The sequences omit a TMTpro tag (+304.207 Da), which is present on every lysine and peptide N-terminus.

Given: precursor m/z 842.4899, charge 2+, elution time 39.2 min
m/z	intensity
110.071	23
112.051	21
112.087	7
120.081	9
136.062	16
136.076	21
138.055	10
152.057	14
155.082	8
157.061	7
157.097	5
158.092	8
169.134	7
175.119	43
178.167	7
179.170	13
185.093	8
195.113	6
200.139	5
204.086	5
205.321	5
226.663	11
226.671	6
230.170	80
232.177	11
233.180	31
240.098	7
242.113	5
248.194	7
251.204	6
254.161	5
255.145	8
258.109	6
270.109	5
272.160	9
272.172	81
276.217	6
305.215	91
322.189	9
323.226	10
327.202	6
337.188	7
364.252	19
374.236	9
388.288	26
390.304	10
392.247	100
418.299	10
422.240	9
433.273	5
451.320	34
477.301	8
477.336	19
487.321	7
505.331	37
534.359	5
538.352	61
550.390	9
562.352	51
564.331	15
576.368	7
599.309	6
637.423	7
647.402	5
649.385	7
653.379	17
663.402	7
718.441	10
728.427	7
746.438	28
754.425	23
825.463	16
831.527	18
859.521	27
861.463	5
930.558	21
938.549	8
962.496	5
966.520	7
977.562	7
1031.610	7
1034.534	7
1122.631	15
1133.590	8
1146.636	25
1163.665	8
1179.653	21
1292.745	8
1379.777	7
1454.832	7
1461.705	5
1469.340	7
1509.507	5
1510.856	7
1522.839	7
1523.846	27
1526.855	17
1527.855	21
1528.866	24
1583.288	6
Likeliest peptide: SLGPSLATDKS
ID confidence: 99%
PTMs: only the fixed ones
Elemental formula: C61[13C]14H128N14[15N]4O24
Matched intensity: 42%
Bonds covered: 8 of 10
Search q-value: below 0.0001
Order not fixed by the main ion series: P4-S5, K10-S11
What each peak is:
242.11,internal GPS
272.16,internal SLA
305.22,whole tag
364.25,a1
392.25,b1
477.34,a2
487.32,b2-H2O
505.33,b2
534.36,a3
538.35,y2
562.35,b3
649.39,internal TDK
653.38,y3
718.44,a5
728.43,b5-H2O
746.44,b5
754.43,y4
825.46,y5
831.53,a6
859.52,b6
930.56,b7
938.55,y6
1031.61,b8
1122.63,y8
1146.64,b9
1179.65,y9
1292.75,y10

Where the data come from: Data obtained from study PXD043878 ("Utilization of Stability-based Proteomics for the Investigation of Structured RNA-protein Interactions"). The origin of the sample is Homo sapiens. Recorded for this sample: strain: LNCaP; material: nuclear lysate. The protein sample was treated with trypsin for digestion. For these measurements the instrument was Orbitrap Exploris 480 and fragmentation was done by HCD.